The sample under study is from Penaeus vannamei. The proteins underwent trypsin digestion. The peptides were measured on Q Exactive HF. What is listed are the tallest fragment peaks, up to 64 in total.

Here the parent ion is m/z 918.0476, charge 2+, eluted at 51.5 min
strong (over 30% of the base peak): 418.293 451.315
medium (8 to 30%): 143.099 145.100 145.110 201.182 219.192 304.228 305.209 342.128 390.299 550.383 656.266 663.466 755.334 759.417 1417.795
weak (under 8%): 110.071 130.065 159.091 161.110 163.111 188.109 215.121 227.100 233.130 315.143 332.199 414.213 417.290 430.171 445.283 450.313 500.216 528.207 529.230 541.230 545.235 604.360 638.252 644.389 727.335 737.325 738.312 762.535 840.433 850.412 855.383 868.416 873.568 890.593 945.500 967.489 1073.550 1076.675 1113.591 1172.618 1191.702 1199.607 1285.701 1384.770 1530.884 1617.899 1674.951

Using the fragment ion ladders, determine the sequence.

In neutral form, the 2+ precursor at m/z 918.0476 has a mass of 1834.081 Da.

y series from the C-terminal end, starting value H2O + H+ (19.018):
y1 451.315: +432.297 = K(+304.21)
y2 550.383: +99.068 = V
y3 663.466: +113.083 = L/I
y4 762.535: +99.069 = V
y5 890.593: +128.058 = Q
y6 1076.675: +186.082 = W
y7 1191.702: +115.027 = D
y9 1417.795: +226.093 = tentatively E + P, order unknown
MH+ - last y ion: 417.29 = L/I with the terminal +304.21

b series, reading in from the N-terminus, initial value a proton (1.007):
b1 418.293: +417.286 = L/I with the terminal +304.21
b3 644.389: +226.096 = tentatively E + P, order unknown
b4 759.417: +115.028 = D
b5 945.500: +186.083 = W
b6 1073.550: +128.050 = Q
b7 1172.618: +99.068 = V
b8 1285.701: +113.083 = L/I
b9 1384.770: +99.069 = V
MH+ - H2O - last b ion: 432.31 = K(+304.21)

Together the steps give (itraq8)-L(226.096 Da)DWQVLVK(itraq8), with each open stretch written as its mass. I and L are not distinguished.

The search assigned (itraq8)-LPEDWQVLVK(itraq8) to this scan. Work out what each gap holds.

226.096 = PE (calculated 226.095)
The whole peptide comes to 1834.081 Da, against 1834.081 measured.

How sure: very strong
Explained peaks: 159.091 [imm. W], 227.100 [PE internal], 305.209 [intact tag], 315.143 [WQ internal], 342.128 [PED internal], 390.299 [a1], 414.213 [WQV internal], 418.293 [b1], 430.171 [DWQ internal], 451.315 [y1], 528.207 [PEDW internal], 550.383 [y2], 644.389 [b3], 656.266 [PEDWQ internal], 663.466 [y3], 755.334 [PEDWQV internal], 759.417 [b4], 762.535 [y4], 873.568 [y5-NH3], 890.593 [y5], 945.500 [b5], 1073.550 [b6], 1076.675 [y6], 1172.618 [b7], 1191.702 [y7], 1285.701 [b8], 1384.770 [b9], 1417.795 [y9]